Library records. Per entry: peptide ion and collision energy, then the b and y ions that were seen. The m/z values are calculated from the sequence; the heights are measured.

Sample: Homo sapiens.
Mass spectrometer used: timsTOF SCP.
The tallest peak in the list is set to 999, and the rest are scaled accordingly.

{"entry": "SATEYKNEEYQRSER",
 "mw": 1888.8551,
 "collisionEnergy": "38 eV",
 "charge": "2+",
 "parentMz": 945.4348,
 "mz_array": [304.162, 389.167, 675.353, 838.417, 967.459],
 "intensity_array": [494, 999, 103, 551, 310],
 "annotation": ["y2", "b4", "y5", "y6", "y7"]}

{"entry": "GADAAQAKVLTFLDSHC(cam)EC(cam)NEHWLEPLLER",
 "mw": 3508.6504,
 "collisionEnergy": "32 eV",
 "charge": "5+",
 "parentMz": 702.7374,
 "mz_array": [315.130, 386.167, 528.298, 530.330, 627.382, 813.418, 869.509, 925.510, 942.922],
 "intensity_array": [626, 483, 999, 318, 472, 505, 439, 121, 670],
 "annotation": ["b4", "b5", "y8^2", "y4", "y5", "b16^2", "y7", "b10", "y14^2"]}

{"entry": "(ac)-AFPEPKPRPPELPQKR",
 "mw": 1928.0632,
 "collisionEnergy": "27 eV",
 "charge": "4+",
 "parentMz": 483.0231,
 "mz_array": [261.123, 303.214, 431.272, 434.256, 482.782, 528.325, 609.359, 641.409, 644.838, 673.407, 721.933, 786.454, 867.505, 964.557],
 "intensity_array": [547, 405, 537, 594, 659, 292, 999, 94, 547, 415, 481, 424, 311, 207],
 "annotation": ["b2", "y2", "y3", "y7^2", "y8^2", "y4", "y10^2", "y5", "b11^2", "y11^2", "y12^2", "y13^2", "y7", "y8"]}

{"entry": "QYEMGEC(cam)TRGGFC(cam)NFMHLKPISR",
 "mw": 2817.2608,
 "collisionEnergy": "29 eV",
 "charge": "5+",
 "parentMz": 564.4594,
 "mz_array": [236.648, 292.129, 375.235, 421.172, 425.767, 472.288, 491.287, 564.821, 600.383, 621.842, 701.858, 708.787, 713.467, 738.276, 803.903, 845.824, 850.526, 981.566],
 "intensity_array": [859, 658, 581, 426, 643, 999, 472, 859, 341, 356, 418, 875, 163, 356, 465, 279, 271, 155],
 "annotation": ["y4^2", "b2", "y3", "b3", "y7^2", "y4", "y8^2", "y9^2", "y5", "y10^2", "y11^2", "b12^2", "y6", "b6", "y13^2", "b14^2", "y7", "y8"]}

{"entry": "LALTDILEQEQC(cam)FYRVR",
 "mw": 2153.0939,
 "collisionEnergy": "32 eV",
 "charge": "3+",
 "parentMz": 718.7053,
 "mz_array": [298.213, 399.260, 514.287, 643.309, 707.830, 764.372, 820.914, 878.428, 928.952, 985.494, 1021.012],
 "intensity_array": [562, 229, 999, 583, 593, 833, 780, 375, 239, 728, 718],
 "annotation": ["b3", "b4", "b5", "y9^2", "y10^2", "y11^2", "y12^2", "y13^2", "y14^2", "y15^2", "y16^2"]}

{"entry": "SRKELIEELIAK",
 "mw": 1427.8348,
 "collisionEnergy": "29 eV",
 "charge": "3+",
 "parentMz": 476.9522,
 "mz_array": [244.140, 364.227, 372.235, 408.247, 428.748, 444.318, 493.269, 501.278, 549.811, 573.361, 614.362, 641.872, 702.403, 727.446, 815.487, 985.531, 1098.615],
 "intensity_array": [517, 388, 294, 858, 370, 382, 141, 640, 999, 306, 423, 494, 359, 405, 317, 247, 112],
 "annotation": ["b2", "b6^2", "b3", "y7^2", "b7^2", "y4", "b8^2", "b4", "b9^2", "y5", "b5", "b11^2", "y6", "b6", "y7", "b8", "b9"]}

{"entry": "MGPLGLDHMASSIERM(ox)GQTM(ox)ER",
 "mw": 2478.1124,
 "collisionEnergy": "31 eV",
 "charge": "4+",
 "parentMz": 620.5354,
 "mz_array": [286.122, 399.206, 451.197, 569.312, 585.255, 599.273, 680.303, 728.830, 737.325, 764.348, 798.387, 821.397, 829.868, 898.398, 900.416],
 "intensity_array": [599, 579, 810, 368, 852, 568, 410, 599, 242, 400, 337, 999, 347, 326, 526],
 "annotation": ["b3", "b4", "y3", "b6", "y9^2", "b12^2", "y5", "y12^2", "y6", "y13^2", "b15^2", "b8", "y14^2", "y15^2", "b17^2"]}

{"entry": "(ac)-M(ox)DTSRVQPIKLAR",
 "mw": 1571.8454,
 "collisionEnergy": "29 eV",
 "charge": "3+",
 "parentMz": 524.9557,
 "mz_array": [244.171, 246.156, 305.080, 325.134, 349.240, 359.240, 487.335, 584.370, 600.419, 634.893, 649.261, 692.407, 697.472, 748.329, 825.531, 876.388, 924.599, 1086.525],
 "intensity_array": [178, 306, 242, 204, 251, 282, 598, 280, 339, 543, 218, 999, 852, 228, 237, 178, 183, 97],
 "annotation": ["y4^2", "y2", "b2", "b5^2", "y6^2", "y3", "y4", "y10^2", "y5", "y11^2", "b5", "y12^2", "y6", "b6", "y7", "b7", "y8", "b9"]}

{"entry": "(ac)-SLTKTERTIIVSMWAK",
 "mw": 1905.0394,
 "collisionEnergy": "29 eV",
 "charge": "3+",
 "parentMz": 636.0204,
 "mz_array": [218.150, 243.134, 404.229, 429.738, 474.273, 480.261, 535.270, 536.803, 593.346, 602.847, 622.302, 642.880, 686.396, 717.892, 721.370, 781.940, 832.464, 834.454, 844.956, 947.538, 1284.752],
 "intensity_array": [253, 126, 287, 551, 413, 987, 655, 792, 999, 574, 218, 850, 471, 356, 586, 574, 264, 919, 402, 103, 482],
 "annotation": ["y2", "b2", "y3", "b7^2", "y8^2", "b8^2", "y4", "b9^2", "b10^2", "y10^2", "y5", "b11^2", "b12^2", "y12^2", "y6", "y13^2", "y14^2", "y7", "b14^2", "y8", "b11"]}

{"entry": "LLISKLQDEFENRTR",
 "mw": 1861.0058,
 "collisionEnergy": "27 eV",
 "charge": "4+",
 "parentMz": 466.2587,
 "mz_array": [411.714, 476.236, 533.749, 594.337, 597.779, 654.321, 718.368, 761.884, 951.464],
 "intensity_array": [909, 549, 529, 200, 519, 999, 380, 519, 100],
 "annotation": ["y6^2", "y7^2", "y8^2", "b10^2", "y9^2", "y10^2", "y11^2", "y12^2", "y7"]}

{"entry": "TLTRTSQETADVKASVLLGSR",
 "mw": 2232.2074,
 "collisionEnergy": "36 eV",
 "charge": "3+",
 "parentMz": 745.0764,
 "mz_array": [432.257, 465.790, 472.288, 515.324, 545.341, 644.409, 723.402, 731.441, 802.478, 830.947, 917.469, 1089.553],
 "intensity_array": [516, 888, 516, 999, 476, 333, 71, 460, 349, 611, 436, 611],
 "annotation": ["y4", "y9^2", "b4", "y10^2", "y5", "y6", "y14^2", "y7", "y8", "y16^2", "b8", "b10"]}

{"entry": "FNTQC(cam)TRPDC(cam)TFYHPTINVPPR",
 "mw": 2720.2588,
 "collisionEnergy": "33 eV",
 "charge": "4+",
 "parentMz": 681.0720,
 "mz_array": [262.119, 363.166, 369.224, 398.737, 447.264, 468.293, 515.793, 560.746, 582.336, 651.255, 670.859, 695.420, 721.383, 796.468, 801.398, 846.351, 893.520, 1030.579],
 "intensity_array": [599, 719, 999, 527, 775, 352, 815, 951, 655, 296, 488, 527, 647, 328, 408, 368, 871, 280],
 "annotation": ["b2", "b3", "y3", "y7^2", "y8^2", "y4", "y9^2", "b9^2", "y5", "b5", "y11^2", "y6", "y12^2", "y7", "y13^2", "b13^2", "y8", "y9"]}

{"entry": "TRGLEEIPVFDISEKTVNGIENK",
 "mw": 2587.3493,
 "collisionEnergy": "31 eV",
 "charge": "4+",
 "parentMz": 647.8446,
 "mz_array": [261.156, 343.677, 428.262, 557.304, 560.304, 609.820, 629.327, 666.362, 674.347, 686.347, 729.385, 797.410, 799.431, 846.944, 895.470, 896.484, 995.552, 1016.534],
 "intensity_array": [343, 519, 783, 999, 568, 715, 186, 88, 323, 627, 793, 304, 970, 490, 235, 480, 284, 313],
 "annotation": ["y2", "b6^2", "b4", "b5", "y5", "y11^2", "b11^2", "y12^2", "y6", "b6", "b13^2", "y14^2", "b7", "y15^2", "y16^2", "b8", "b9", "y18^2"]}